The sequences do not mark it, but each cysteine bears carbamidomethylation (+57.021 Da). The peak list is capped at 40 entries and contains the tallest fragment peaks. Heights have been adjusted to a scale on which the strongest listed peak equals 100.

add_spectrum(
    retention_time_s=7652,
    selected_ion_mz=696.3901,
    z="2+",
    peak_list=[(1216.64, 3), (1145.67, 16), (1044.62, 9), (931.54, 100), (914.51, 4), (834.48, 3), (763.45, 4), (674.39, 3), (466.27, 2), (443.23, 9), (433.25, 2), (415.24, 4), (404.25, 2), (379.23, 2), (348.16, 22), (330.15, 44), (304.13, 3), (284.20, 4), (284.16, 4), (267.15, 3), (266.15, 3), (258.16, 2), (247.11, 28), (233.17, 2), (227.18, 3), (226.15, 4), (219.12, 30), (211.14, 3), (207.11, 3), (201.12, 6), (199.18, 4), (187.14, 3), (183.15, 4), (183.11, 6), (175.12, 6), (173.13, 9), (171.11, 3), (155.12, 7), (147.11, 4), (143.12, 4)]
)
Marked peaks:
y1	175.12
y7	763.45
y8	834.48
y9	931.54
y9^2+	466.27
y10	1044.62
y11	1145.67
b2	247.11
b3	348.16
y9-17	914.51
b2-64	183.11
b3-64	284.16
b3-18	330.15
b4-18	443.23
a2	219.12
int. VT-28	173.13
int. IP-28	183.15
int. IL-28	199.18
int. VT	201.12
int. IP	211.14
int. IL	227.18
Proposed peptide: M[Oxidation]VTIPAGSILAFR, 99%
Mods: oxidation on M1
Elemental formula: C63H106N16O17S
Theoretical neutral mass: 1390.7643 Da
Precursor mass error: +1.0 ppm
Explained intensity: 83%
Backbone bonds with an ion: 6 of 12
Measured neutral mass: 1390.766 Da
Order not shown by the fragments: M1-V2, G7-F12

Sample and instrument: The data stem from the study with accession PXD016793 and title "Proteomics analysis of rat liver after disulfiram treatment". The sample derives from Rattus norvegicus. Recorded for this sample: strain: Sprague-Dawley; material: liver; treatment: disulfiram; dose: 100 mg/kg body weight; medium: standard diet; time: 12 weeks. Protease for the digest: trypsin. Fragmentation: HCD; instrument: Q Exactive.